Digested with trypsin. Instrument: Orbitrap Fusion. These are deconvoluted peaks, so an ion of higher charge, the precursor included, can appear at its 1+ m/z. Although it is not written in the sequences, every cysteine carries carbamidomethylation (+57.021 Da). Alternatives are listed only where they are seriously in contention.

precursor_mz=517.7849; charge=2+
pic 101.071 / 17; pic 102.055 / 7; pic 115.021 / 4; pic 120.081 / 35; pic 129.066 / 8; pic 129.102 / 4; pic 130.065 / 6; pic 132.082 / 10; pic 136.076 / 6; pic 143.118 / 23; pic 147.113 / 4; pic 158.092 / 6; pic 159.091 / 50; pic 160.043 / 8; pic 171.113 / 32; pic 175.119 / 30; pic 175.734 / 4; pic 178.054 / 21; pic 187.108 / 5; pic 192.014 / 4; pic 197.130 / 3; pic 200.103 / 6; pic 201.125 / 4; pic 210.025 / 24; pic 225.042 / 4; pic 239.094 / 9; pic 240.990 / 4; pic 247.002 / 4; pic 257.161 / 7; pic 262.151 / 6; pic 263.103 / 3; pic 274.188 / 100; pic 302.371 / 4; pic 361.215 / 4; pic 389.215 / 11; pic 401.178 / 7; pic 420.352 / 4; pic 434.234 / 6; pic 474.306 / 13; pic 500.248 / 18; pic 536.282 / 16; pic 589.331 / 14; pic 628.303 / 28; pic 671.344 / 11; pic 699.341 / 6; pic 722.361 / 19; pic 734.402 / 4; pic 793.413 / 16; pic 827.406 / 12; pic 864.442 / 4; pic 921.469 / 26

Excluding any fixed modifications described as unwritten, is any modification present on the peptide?
No reportable modification.

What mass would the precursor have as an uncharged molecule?
1033.555 Da, where the mass equals 2 times (m/z − 1.00728).

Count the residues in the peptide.
Length: 10 residues.

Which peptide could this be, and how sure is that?
LGAGFDIVSR - firm, 99%

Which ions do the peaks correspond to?
175.119 (y1); 262.151 (y2); 361.215 (y3); 474.306 (y4); 589.331 (y5); 793.413 (y7); 864.442 (y8); 921.469 (y9); 171.113 (b2); 158.092 (y1-17); 143.118 (a2); 120.081 (imm. F)

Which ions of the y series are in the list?
y1, y2, y3, y4, y5, y7, y8 and y9.

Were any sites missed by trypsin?
None.